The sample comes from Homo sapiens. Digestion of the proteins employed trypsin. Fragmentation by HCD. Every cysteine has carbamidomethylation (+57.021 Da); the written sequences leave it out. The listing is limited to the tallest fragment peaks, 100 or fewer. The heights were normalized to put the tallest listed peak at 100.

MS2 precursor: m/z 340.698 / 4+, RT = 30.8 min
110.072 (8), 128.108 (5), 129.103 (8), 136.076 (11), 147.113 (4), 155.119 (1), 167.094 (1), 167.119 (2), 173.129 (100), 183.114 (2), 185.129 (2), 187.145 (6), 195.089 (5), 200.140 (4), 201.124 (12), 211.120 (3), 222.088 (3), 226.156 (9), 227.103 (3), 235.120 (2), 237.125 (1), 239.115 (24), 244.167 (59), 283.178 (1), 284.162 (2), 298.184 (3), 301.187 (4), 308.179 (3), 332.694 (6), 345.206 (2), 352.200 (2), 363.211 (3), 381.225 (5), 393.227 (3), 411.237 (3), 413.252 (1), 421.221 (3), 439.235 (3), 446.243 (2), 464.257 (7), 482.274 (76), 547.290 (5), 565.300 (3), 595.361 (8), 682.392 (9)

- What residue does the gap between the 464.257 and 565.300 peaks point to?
  Observed 101.043, residue mass 101.048, matched to threonine (T).

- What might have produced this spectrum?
  KATYTISITHPK
Match probability: 0.99

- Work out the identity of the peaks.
  m/z 147.113: y1 +K
m/z 244.167: y2 +P
m/z 381.225: y3 +H
m/z 482.274: y4 +T
m/z 595.361: y5 +I
m/z 298.184: y5^2
m/z 682.392: y6 +S
m/z 200.140: b2 +KA
m/z 301.187: b3 +T
m/z 464.257: b4 +Y
m/z 565.300: b5 +T
m/z 129.103: y1-H2O
m/z 226.156: y2-H2O
m/z 332.694: y6-H2O^2
m/z 183.114: b2-NH3
m/z 283.178: b3-H2O
m/z 284.162: b3-NH3
m/z 446.243: b4-H2O
m/z 547.290: b5-H2O
m/z 173.129: internal-IS-CO
m/z 201.124: internal-IS
m/z 211.120: internal-TH-CO
m/z 235.120: internal-HP
m/z 239.115: internal-TH
m/z 352.200: internal-ITH
m/z 439.235: internal-SITH
m/z 110.072: H immonium
m/z 136.076: Y immonium

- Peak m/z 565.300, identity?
  For m/z 565.300, the assignment is b5: the first 5 residues (KATYT), charge 1+.

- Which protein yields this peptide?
  Glutamyl aminopeptidase (ENPEP, Q07075), residues 240 to 251.